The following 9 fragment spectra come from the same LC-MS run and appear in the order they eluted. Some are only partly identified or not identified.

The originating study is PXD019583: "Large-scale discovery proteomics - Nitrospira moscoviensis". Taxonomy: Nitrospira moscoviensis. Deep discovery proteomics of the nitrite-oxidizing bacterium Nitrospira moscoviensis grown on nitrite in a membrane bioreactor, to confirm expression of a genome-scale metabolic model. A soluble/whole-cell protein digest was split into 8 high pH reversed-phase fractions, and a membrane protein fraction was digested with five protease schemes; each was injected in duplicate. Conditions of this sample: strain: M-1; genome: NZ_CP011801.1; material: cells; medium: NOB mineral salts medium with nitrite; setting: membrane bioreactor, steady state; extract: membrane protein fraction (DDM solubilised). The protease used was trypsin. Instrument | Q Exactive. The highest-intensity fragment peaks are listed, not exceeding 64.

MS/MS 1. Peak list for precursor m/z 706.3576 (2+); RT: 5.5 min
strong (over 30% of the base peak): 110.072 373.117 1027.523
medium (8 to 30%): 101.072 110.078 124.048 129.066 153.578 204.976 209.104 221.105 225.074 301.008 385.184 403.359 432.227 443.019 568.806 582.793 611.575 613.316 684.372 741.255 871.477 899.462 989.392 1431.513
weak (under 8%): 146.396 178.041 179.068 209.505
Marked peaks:
385.184 → y4
129.066 → b2
684.372 → b7
899.462 → b9
1027.523 → b10
582.793 → b11^2
101.072 → a2
209.104 → internal HA
110.072 → imm. H
Leading candidate: GAIRQASSQQHASA
Conf.: 90%
Other candidates: nothing close
Source protein: Tryptophan synthase alpha chain (trpA, A0A0K2GCL9)
Residues: 289-302
Residues the ladder does not order: G1-A2, I3-S7, S8-Q9, A12-A14

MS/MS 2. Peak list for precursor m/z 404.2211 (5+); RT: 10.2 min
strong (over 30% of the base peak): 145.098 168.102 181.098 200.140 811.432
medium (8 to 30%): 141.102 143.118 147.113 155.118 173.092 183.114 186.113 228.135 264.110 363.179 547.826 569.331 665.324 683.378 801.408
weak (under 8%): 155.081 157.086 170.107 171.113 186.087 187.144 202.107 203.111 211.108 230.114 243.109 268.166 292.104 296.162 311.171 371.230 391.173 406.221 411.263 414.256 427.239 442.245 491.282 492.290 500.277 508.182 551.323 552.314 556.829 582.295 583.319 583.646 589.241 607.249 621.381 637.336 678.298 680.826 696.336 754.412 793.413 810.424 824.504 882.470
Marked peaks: no assignments
Leading candidate: unknown

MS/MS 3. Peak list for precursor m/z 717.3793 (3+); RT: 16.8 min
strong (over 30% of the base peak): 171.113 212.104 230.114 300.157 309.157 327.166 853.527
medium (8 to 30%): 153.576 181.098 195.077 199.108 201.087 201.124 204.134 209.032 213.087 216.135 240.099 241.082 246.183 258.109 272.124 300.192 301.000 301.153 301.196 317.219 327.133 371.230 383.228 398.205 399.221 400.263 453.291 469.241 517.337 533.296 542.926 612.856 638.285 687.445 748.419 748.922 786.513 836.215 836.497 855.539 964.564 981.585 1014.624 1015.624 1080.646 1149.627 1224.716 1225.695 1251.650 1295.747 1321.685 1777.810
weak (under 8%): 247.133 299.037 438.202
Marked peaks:
246.183 → y2
317.219 → y3
853.527 → y8
981.585 → y9
1080.646 → y10
1224.716 → y12
612.856 → y12^2
1295.747 → y13
748.419 → y15^2
258.109 → b2
300.192 → y3-17
836.497 → y8-17
964.564 → y9-17
240.099 → b2-18
241.082 → b2-17
438.202 → b4-18
638.285 → b6-17
230.114 → a2
327.166 → a3
171.113 → internal VA
181.098 → internal PT-18
199.108 → internal PT
201.087 → internal AE
272.124 → internal AAE
301.153 → internal TQA
398.205 → internal PTQA
469.241 → internal PTQAA
748.922 → y15^2 isotope
Leading candidate: QEPTQAAEAGSVQPPRSVAVK
Conf.: 90%
Other candidates: nothing close
Source protein: Putative NHL repeat protein (NITMOv2_1342, A0A0K2G9Z7)
Residues: 449-469
Residues the ladder does not order: Q1-E2, P3-A6, A7-E8, G10-S11, P14-V18, V20-K21

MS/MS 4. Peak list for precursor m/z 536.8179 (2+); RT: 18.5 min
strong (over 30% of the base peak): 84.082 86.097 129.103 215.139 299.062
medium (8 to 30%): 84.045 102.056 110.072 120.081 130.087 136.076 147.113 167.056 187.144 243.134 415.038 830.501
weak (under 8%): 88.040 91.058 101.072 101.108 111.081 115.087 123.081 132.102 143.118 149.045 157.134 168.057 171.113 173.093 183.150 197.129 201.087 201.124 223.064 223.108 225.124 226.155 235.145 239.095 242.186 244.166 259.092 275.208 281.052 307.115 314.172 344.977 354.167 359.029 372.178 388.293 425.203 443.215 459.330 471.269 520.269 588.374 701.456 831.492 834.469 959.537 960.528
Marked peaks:
147.113 → y1
275.208 → y2
588.374 → y5
701.456 → y6
830.501 → y7
243.134 → b2
372.178 → b3
129.103 → y1-18
130.087 → y1-17
225.124 → b2-18
354.167 → b3-18
102.056 → a1
215.139 → a2
314.172 → internal VVD
84.045 → imm. E-18
84.082 → imm. K-17
86.097 → imm. L/I
88.040 → imm. D
101.108 → imm. K
Leading candidate: ELELVVDKK
Conf.: 75%
Other candidates: nothing close

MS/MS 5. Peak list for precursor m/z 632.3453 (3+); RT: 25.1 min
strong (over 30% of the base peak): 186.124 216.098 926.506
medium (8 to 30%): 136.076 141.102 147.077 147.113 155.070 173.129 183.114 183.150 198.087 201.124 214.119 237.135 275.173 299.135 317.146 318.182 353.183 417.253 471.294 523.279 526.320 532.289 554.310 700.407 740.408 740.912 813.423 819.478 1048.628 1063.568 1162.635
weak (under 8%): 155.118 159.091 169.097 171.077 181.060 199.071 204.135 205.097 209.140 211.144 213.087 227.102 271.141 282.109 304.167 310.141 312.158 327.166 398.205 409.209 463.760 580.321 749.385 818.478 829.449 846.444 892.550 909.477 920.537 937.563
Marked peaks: no assignments
Leading candidate: no reliable match

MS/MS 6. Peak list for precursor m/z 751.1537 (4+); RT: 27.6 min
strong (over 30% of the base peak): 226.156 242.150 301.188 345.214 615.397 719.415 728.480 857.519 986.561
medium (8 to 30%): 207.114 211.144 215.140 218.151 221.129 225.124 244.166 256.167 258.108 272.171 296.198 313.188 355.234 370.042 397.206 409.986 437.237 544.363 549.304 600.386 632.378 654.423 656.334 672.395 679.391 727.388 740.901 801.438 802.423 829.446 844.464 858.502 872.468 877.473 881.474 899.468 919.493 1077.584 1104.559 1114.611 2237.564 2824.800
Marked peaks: no assignments
Leading candidate: unassigned

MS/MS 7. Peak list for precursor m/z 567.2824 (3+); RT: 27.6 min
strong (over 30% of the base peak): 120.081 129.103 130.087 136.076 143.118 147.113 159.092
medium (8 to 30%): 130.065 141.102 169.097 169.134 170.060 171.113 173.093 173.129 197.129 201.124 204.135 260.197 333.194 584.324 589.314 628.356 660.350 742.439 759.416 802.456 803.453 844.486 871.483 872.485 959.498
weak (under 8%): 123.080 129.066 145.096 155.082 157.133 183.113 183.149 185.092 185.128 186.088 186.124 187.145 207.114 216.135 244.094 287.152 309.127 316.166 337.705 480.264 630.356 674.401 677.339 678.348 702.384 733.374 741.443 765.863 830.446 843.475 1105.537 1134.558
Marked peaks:
147.113 → y1
333.194 → y2
480.264 → y3
171.113 → b2
589.314 → b5
759.416 → b7
830.446 → b8
959.498 → b9
129.103 → y1-18
130.087 → y1-17
316.166 → y2-17
677.339 → y5-64
143.118 → a2
802.456 → a8
129.066 → internal GA
120.081 → imm. F
159.092 → imm. W
Leading candidate: AVFRDLGAEM[+15.9949]NFWK
Conf.: 99%
Other candidates: nothing close
Source protein: Molybdopterin molybdenumtransferase (moeA, A0A0K2GGH8)
Residues: 270-283
Residues the ladder does not order: A1-V2, F3-D5, L6-G7, M10-N11

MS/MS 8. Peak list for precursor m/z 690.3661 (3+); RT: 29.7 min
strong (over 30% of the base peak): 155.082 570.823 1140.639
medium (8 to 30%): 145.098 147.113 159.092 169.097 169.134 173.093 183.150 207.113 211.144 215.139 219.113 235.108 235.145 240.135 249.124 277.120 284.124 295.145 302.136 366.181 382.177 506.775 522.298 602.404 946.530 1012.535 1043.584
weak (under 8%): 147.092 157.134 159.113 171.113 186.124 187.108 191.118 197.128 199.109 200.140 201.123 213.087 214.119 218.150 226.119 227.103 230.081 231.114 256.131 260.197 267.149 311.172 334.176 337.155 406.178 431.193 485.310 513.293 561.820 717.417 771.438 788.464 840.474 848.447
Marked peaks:
147.113 → y1
602.404 → y5
717.417 → y6
788.464 → y7
946.530 → y9
1043.584 → y10
522.298 → y10^2
1140.639 → y11
570.823 → y11^2
173.093 → b2
302.136 → b3
200.140 → y3-17^2
771.438 → y7-17
513.293 → y10-18^2
561.820 → y11-18^2
155.082 → b2-18
284.124 → b3-18
431.193 → b4-18
145.098 → a2
159.113 → internal SV-28
169.097 → internal SV-18
169.134 → internal VP-28
187.108 → internal SV
191.118 → internal FA-28
197.128 → internal VP
207.113 → internal AY-28
219.113 → internal FA
235.108 → internal AY
249.124 → internal EF-28
256.131 → internal PGT
267.149 → internal FF-28
277.120 → internal EF
295.145 → internal FF
334.176 → internal AYV
366.181 → internal FFA
382.177 → internal FAY
Leading candidate: ATEFFAYVPPGTADSVLRK
Conf.: 99%
Other candidates: nothing close
Source protein: Putative Mannosyltransferase (NITMOv2_3519, A0A0K2GG51)
Residues: 34-52
Residues the ladder does not order: A1-T2, F4-V8, G11-T12, S15-R18

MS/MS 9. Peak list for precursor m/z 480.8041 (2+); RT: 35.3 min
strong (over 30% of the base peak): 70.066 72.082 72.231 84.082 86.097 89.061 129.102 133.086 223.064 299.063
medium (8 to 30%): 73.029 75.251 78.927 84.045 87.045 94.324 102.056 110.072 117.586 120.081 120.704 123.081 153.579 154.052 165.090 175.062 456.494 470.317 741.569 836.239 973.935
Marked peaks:
470.317 → b4-18
72.082 → imm. V
84.045 → imm. Q-17
84.082 → imm. K-17
86.097 → imm. L/I
120.081 → imm. F
Leading candidate: KFLVGLQR
Conf.: 40%
Other candidates: nothing close